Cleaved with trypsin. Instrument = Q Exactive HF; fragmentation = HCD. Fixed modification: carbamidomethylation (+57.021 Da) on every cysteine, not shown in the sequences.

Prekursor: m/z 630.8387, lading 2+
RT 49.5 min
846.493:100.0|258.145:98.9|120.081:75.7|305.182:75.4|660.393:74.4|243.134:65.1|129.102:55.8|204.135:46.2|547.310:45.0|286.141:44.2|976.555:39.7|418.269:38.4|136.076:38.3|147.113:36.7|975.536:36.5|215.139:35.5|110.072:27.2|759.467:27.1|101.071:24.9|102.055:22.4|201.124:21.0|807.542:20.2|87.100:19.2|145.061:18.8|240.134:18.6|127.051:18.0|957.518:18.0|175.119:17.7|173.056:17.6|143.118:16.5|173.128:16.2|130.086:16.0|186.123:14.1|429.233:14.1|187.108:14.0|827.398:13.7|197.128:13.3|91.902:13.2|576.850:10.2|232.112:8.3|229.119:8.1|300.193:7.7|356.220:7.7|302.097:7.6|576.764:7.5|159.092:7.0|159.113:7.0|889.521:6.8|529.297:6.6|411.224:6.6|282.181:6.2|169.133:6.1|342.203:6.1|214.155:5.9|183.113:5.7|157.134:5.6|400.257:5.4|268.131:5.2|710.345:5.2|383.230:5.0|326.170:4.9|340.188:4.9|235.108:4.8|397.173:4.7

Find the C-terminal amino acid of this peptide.
Lysine, symbol K.

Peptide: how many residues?
Its length is 12 residues.

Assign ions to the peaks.
147.113 = y1+ | 204.135 = y2+ | 305.182 = y3+ | 418.269 = y4+ | 547.310 = y5+ | 660.393 = y6+ | 759.467 = y7+ | 846.493 = y8+ | 975.536 = y9+ | 173.056 = b2+ | 286.141 = b3+ | 129.102 = y1-H2O+ | 130.086 = y1-NH3+ | 186.123 = y2-H2O+ | 187.108 = y2-NH3+ | 400.257 = y4-H2O+ | 529.297 = y5-H2O+ | 268.131 = b3-H2O+ | 397.173 = b4-H2O+ | 145.061 = a2+ | 258.145 = a3+ | 197.128 = internal LT-H2O | 201.124 = internal DL-CO | 215.139 = internal LT | 229.119 = internal DL | 243.134 = internal LE | 282.181 = internal SVL-H2O | 300.193 = internal SVL | 342.203 = internal VLE | 356.220 = internal LEL | 429.233 = internal LESV | 102.055 = E immonium

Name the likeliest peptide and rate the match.
GDLESVLELTGK, 99%

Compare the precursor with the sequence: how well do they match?
The calculated value is m/z 630.8377, and the resulting error is +1.5 ppm.